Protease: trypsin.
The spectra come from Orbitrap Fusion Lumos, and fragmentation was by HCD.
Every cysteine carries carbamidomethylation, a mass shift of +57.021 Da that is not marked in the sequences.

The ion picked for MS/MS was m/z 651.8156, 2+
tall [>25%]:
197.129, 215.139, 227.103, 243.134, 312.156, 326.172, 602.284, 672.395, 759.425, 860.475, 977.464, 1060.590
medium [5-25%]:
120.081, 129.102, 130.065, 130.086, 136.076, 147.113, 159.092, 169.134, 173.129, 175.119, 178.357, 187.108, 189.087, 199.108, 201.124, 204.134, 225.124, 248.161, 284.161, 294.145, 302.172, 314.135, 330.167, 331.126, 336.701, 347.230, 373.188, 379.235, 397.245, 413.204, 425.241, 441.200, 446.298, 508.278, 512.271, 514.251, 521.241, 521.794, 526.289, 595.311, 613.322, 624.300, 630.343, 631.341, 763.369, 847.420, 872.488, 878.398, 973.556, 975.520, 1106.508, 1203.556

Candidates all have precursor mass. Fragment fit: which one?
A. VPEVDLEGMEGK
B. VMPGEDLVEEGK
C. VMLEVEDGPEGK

It is A, VPEVDLEGMEGK. How many b and y ions does each candidate match? 12 for A, 4 for B and 4 for C.

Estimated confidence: 0.99
Fragment annotation: y(1) +K (147.113); y(2) +G (204.134); y(5) +GME (521.241); y(7) +LE (763.369); y(8) +D (878.398); y(9) +V (977.464); y(10) +E (1106.508); y(11) +P (1203.556); y(11)++ (602.284); b(2) +VP (197.129); b(3) +E (326.172); b(4) +V (425.241); y(1)-H2O (129.102); y(1)-NH3 (130.086); y(2)-NH3 (187.108); a(2) (169.134); a(4) (397.245); PEVD internal (441.200)
Probable co-eluting peptide: ELSLTSPEVVTK (2+), giving b(2) (243.134); y(2) (248.161); b(3) (330.167); y(3) (347.230); y(4) (446.298); y(6) (672.395); y(7) (759.425); y(8) (860.475); y(9) (973.556); y(10) (1060.590)